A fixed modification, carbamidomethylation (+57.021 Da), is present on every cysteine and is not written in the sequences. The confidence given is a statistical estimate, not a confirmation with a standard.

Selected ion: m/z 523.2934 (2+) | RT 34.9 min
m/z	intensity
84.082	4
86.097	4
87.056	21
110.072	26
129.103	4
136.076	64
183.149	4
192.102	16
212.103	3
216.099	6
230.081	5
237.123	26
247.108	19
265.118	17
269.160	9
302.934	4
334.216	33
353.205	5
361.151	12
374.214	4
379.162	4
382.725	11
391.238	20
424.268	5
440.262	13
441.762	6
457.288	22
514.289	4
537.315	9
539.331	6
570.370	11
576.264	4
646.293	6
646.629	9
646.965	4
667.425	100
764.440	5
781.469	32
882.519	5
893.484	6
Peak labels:
m/z 84.082: Imm-K-NH3
m/z 86.097: Imm-L/I
m/z 87.056: Imm-N
m/z 129.103: y1-H2O
m/z 136.076: Imm-Y
m/z 212.103: int. NP
m/z 216.099: int. TN
m/z 237.123: a2
m/z 247.108: b2-H2O
m/z 265.118: b2
m/z 334.216: y6++
m/z 361.151: b3-H2O
m/z 379.162: b3
m/z 382.725: y7-NH3++
m/z 391.238: y7++
m/z 424.268: int. PIGR
m/z 440.262: y4-NH3
m/z 441.762: y8++
m/z 457.288: y4
m/z 514.289: precursor-H2O++
m/z 570.370: y5
m/z 667.425: y6
m/z 764.440: y7-NH3
m/z 781.469: y7
m/z 882.519: y8
Assignment: YTNPIGRPK [99%]
PTMs: none
Elemental formula: C47H76N14O13
Monoisotopic mass: 1044.5716 Da
Error: +0.6 ppm
Share of listed intensity explained: 79%
Bond coverage: 5 of 8
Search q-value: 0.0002
Source protein: Histone acetyltransferase KAT6A (KAT6A, Q92794)
Location: 331-339

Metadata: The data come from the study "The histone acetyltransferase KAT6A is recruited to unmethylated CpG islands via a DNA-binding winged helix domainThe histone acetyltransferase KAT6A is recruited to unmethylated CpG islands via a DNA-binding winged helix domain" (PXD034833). The sample originates from Homo sapiens. The sample: strain: HEK293; material: cells; extract: FLAG immunoprecipitation. Cleavage enzyme: trypsin. The instrument was Q Exactive HF, and the fragmentation method was HCD.